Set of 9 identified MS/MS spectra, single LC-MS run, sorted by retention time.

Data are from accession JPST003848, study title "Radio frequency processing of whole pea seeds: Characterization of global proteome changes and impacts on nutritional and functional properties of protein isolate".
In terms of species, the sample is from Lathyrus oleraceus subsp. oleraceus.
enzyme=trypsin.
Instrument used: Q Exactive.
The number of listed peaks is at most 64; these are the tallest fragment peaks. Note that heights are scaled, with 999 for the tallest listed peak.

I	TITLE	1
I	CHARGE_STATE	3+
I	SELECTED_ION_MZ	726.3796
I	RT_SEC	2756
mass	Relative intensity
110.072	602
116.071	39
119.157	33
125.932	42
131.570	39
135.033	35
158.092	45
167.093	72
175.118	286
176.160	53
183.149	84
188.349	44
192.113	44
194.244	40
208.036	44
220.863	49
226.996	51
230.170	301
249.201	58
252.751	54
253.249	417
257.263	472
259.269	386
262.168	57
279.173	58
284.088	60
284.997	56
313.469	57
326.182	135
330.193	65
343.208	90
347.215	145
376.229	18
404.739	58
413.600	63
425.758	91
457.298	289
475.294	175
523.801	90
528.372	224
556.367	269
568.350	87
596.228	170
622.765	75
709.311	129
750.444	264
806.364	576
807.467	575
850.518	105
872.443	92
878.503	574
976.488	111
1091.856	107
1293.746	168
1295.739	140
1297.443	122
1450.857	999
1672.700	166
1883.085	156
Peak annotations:
110.072	immonium H
158.092	y1-NH3
175.118	y1
230.170	intact tag
347.215	b4++
457.298	b2
523.801	b9-H2O++
528.372	a3
556.367	b3
596.228	y6
709.311	y7
750.444	b5
806.364	y8
807.467	b6
878.503	b7
Peptide: [+229.1629]-INVHGGAVSLGHPLGC[+45.9877]SGAR
Match confidence: 90%
Protein's organism: Pisum sativum

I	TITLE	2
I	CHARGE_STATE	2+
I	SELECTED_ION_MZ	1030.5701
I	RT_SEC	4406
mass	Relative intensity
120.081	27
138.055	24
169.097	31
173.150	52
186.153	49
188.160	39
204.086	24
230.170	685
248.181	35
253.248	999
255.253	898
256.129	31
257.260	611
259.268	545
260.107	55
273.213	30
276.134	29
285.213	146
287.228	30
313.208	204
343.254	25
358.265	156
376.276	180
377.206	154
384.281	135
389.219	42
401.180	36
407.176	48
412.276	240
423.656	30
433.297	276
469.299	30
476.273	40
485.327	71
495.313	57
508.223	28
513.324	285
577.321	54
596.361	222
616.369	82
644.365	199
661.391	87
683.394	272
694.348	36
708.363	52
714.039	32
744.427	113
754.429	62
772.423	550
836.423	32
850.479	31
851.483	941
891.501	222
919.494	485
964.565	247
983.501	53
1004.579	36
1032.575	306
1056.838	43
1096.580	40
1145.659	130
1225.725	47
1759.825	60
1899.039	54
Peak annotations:
120.081	immonium F
230.170	intact tag
256.129	int(PAS)
358.265	y1-H2O
376.276	y1
377.206	b1
389.219	int(QFI)
407.176	int(MQF)
412.276	b2-CH4SO
433.297	y2
476.273	b2
508.223	int(TMQF)
513.324	b3-CH4SO
577.321	b3
596.361	y3
644.365	b4-CH4SO
683.394	y4
708.363	b4
754.429	y5
772.423	b5-CH4SO
836.423	b5
851.483	y6
919.494	b6-CH4SO
964.565	y7
1032.575	b7-CH4SO
1096.580	b7
1145.659	b8-CH4SO
Peptide: (+229.16)-M(+15.99)VTMQFILPASYGK(+229.16)
Match confidence: 99%
Precursor mass error: +0.2 ppm
Protein's organism: Pisum sativum
Order taken from the database: F6-I7

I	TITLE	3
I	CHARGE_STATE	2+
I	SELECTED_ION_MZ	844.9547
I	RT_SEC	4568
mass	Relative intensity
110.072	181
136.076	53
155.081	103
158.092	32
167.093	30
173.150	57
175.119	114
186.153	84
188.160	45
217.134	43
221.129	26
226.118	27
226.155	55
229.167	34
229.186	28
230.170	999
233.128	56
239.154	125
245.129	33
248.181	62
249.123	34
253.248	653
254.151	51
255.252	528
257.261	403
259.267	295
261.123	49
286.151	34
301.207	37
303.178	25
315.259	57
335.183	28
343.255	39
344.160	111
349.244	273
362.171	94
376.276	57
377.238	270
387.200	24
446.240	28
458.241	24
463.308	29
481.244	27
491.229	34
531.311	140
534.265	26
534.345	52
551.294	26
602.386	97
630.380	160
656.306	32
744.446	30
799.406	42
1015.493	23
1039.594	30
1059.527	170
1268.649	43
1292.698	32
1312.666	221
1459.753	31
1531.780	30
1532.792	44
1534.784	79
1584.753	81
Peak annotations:
136.076	immonium Y
158.092	y1-NH3
175.119	y1
230.170	intact tag
254.151	int(PGV)
286.151	y2-NH3
303.178	y2
344.160	int(PYT-H2O)
349.244	a1
362.171	int(PYT)
377.238	b1
387.200	y3-NH3
531.311	b3
534.265	y4-NH3
551.294	y4
602.386	a4
630.380	b4
656.306	int(PYTFF)
799.406	y6
1059.527	y8
1312.666	y11
Peptide: (+229.16)-FPGVPYTFFTQR
Match confidence: 99%
Precursor mass error: +1.4 ppm
Protein's organism: Pisum sativum
Order taken from the database: P2-G3, P5-Y6, T7-F8, F9-T10

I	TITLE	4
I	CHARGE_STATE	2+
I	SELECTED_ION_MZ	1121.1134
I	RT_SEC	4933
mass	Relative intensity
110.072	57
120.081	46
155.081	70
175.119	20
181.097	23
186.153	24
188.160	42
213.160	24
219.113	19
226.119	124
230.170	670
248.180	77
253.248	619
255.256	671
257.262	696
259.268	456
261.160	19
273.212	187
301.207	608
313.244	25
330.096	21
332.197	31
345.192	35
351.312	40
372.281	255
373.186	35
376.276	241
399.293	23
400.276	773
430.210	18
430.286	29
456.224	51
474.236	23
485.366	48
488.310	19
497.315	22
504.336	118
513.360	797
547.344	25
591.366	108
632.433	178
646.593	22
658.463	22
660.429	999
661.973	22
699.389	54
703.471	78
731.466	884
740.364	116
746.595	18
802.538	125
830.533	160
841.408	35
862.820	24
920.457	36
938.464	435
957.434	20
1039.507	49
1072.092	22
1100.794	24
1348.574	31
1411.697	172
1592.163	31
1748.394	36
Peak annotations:
120.081	immonium F
155.081	int(PG)
213.160	int(VL)
219.113	int(FA)
226.119	int(PGA)
230.170	intact tag
261.160	int(LF)
273.212	a1
301.207	b1
332.197	int(LFA)
372.281	a2
373.186	int(PGAF)
376.276	y1
400.276	b2
474.236	int(PGAFT)
485.366	a3
504.336	y2
513.360	b3
591.366	y3
632.433	a4
660.429	b4
703.471	a5
731.466	b5
740.364	y4
802.538	a6
830.533	b6
841.408	y5
920.457	y6-H2O
938.464	y6
1039.507	y7
1411.697	y11
Peptide: [+229.1629]-AVLFAVPGAFTPTC[+45.9877]SQK[+229.1629]
Match confidence: 90%
Protein's organism: Pisum sativum

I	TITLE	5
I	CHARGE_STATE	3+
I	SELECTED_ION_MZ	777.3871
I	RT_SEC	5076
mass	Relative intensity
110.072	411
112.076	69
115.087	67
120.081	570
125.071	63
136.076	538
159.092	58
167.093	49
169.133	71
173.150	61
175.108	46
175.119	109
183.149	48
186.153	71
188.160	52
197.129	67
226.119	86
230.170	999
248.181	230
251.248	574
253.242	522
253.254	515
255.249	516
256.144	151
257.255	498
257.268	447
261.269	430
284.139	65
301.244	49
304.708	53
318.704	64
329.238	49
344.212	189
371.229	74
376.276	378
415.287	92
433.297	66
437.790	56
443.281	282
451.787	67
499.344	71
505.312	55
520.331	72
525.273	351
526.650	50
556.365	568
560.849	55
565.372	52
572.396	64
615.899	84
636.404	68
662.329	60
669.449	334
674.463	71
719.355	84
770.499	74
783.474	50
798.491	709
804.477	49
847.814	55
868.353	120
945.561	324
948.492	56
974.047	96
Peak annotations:
110.072	immonium H
120.081	immonium F
136.076	immonium Y
159.092	immonium W
230.170	intact tag
256.144	int(PW-CO)
284.139	int(PW)
344.212	b1
376.276	y1
415.287	a2
443.281	b2
525.273	y2
556.365	b3
662.329	y3
669.449	b4
719.355	y4
770.499	a5
798.491	b5
868.353	y5
945.561	b6
Peptide: [+229.1629]-NVLLEFYAPWC[+45.9877]GHC[+45.9877]K[+229.1629]
Match confidence: 90%

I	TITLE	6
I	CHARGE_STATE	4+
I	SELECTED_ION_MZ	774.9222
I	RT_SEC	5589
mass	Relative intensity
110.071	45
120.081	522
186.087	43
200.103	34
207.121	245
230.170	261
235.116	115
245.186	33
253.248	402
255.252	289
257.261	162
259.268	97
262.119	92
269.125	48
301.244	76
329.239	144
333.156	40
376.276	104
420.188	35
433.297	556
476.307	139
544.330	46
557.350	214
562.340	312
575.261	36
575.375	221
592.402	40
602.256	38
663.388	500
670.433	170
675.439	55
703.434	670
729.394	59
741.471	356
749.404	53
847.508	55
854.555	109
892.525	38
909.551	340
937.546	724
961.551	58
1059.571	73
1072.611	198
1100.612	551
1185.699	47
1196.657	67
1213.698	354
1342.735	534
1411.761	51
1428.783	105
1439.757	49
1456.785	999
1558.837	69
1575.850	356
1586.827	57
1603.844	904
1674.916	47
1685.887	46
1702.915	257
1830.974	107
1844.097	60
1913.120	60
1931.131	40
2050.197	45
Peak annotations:
110.071	immonium H
120.081	immonium F
186.087	int(NA)
200.103	int(QA)
230.170	intact tag
262.119	int(NF)
301.244	a1
329.239	b1
333.156	int(FNA)
376.276	y1
420.188	int(ASFN)
433.297	y2
476.307	b2
544.330	y3-H2O
562.340	y3
575.375	b3
663.388	y4
675.439	a4
703.434	b4
847.508	y6
909.551	a6
937.546	b6
961.551	y7
1072.611	a7
1100.612	b7
1185.699	a8
1196.657	b8-NH3
1213.698	b8
1342.735	b9
1428.783	a10
1439.757	b10-NH3
1456.785	b10
1575.850	a11
1586.827	b11-NH3
1603.844	b11
1674.916	a12
1685.887	b12-NH3
1702.915	b12
1830.974	b13
Peptide: (+229.16)-VFVQPHYLENFVQASFNALTEGK(+229.16)
Match confidence: 99%
Precursor mass error: +3.6 ppm
Order taken from the database: P5-H6, A14-F16, A18-L19

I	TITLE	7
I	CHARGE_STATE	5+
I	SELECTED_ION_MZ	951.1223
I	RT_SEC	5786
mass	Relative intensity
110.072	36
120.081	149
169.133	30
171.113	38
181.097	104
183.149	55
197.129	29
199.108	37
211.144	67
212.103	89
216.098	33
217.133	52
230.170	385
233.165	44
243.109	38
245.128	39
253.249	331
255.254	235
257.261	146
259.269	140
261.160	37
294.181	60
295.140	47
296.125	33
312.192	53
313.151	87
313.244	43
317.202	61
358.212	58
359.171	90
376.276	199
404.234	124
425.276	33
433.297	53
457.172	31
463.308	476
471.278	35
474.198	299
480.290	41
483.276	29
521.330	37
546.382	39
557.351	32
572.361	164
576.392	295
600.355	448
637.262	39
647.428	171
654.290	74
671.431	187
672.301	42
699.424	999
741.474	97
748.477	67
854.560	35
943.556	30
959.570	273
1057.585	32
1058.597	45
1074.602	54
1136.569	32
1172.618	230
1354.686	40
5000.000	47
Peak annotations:
120.081	immonium F
169.133	int(PV-CO)
171.113	int(LG)
181.097	int(PT-H2O)
183.149	int(PI-CO)
197.129	int(PV)
199.108	int(PT)
211.144	int(PI)
212.103	int(PN)
216.098	int(NT)
217.133	int(PF-CO)
230.170	intact tag
233.165	int(LF-CO)
243.109	int(NQ)
245.128	int(PF)
261.160	int(LF)
294.181	int(PTL-H2O)
295.140	int(PNT-H2O)
312.192	int(PTL)
313.151	int(PNT)
317.202	b1
358.212	int(PIF)
359.171	int(PFN)
376.276	y1
404.234	b2
425.276	int(PTLL)
463.308	y2
474.198	int(PFND)
480.290	y7++
483.276	b3-H2O
521.330	int(YK(+229.16))
572.361	a4
576.392	y3
600.355	b4
647.428	y4
671.431	a5
672.301	int(PFNDPT)
699.424	b5
748.477	y5
959.570	y7
1057.585	b8
1074.602	y8
1172.618	b9
Peptide: (+229.16)-SSPVVPFNDPTLLFANAGMNQYK(+229.16)PIFLGTVDPNTALSK(+229.16)
Match confidence: 90%
Precursor mass error: +2.1 ppm
Protein's organism: Pisum sativum
Order taken from the database: P3-V4, P6-N8, P10-V30, P32-N33

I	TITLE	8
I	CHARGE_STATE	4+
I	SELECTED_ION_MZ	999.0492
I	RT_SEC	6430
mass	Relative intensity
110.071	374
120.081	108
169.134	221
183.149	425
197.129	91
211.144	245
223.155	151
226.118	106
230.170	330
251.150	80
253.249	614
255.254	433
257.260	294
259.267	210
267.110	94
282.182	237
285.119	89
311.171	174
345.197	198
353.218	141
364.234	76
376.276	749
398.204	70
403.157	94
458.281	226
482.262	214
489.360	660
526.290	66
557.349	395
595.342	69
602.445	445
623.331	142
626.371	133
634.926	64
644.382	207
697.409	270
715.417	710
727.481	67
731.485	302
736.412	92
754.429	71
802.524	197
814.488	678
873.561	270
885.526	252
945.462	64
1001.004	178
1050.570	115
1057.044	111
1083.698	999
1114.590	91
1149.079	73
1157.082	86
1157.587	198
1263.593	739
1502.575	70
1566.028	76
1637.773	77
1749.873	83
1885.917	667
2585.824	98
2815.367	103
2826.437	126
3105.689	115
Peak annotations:
110.071	immonium H
120.081	immonium F
169.134	int(PV-CO)
183.149	int(PI-CO)
197.129	int(PV)
211.144	int(PI)
223.155	int(IH-CO)
226.118	int(PGA)
230.170	intact tag
251.150	int(IH)
282.182	int(PIA)
311.171	int(NPV)
345.197	b1
353.218	int(PIAA)
364.234	int(IHI)
376.276	y1
398.204	int(SNPV)
458.281	b2
482.262	int(PIAAE)
489.360	y2
557.349	b3
595.342	int(PIAAEI)
602.445	y3
623.331	int(PGAFIH)
626.371	b4-H2O
644.382	b4
697.409	b5-H2O
715.417	b5
731.485	y4
802.524	y5
814.488	b6
873.561	y6
885.526	b7
1083.698	y8
1114.590	b9
1157.082	b20++
1157.587	b20++ M+1
1263.593	b10
1885.917	b16
Peptide: [+229.1629]-DLVSAVADNC[+45.9877]PGAFIHIISNPVNSTVPIAAEILK[+229.1629]
Match confidence: 90%

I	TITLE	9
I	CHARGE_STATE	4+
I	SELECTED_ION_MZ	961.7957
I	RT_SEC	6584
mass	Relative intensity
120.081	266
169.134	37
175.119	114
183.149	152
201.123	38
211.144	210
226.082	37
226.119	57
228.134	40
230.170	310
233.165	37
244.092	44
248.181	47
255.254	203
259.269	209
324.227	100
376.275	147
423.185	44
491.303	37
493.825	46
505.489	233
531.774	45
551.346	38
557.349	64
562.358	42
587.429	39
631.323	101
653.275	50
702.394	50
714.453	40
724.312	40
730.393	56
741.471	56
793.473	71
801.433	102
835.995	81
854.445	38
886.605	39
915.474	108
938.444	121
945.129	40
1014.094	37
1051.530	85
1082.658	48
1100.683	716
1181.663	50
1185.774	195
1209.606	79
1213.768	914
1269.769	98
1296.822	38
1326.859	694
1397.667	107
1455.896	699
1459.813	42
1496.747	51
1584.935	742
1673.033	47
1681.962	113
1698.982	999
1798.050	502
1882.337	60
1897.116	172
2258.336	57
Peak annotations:
175.119	y1
183.149	int(PL-CO)
211.144	int(PL)
226.082	int(EN-H2O)
226.119	int(QP)
228.134	int(NI)
230.170	intact tag
244.092	int(EN)
324.227	int(PLL)
423.185	y3
493.825	b5++
587.429	b1
653.275	y5
724.312	y6
938.444	y8
1051.530	y9
1100.683	b6
1185.774	a7
1209.606	y11
1213.768	b7
1326.859	b8
1397.667	y13
1455.896	b9
1496.747	y14
1584.935	b10
1681.962	b11-NH3
1698.982	b11
1798.050	b12
1897.116	b13
Peptide: [+229.1629]-K[+229.1629]GQITNILEENVVQPLLVSTSAITLATEC[+45.9877]VR
Match confidence: 90%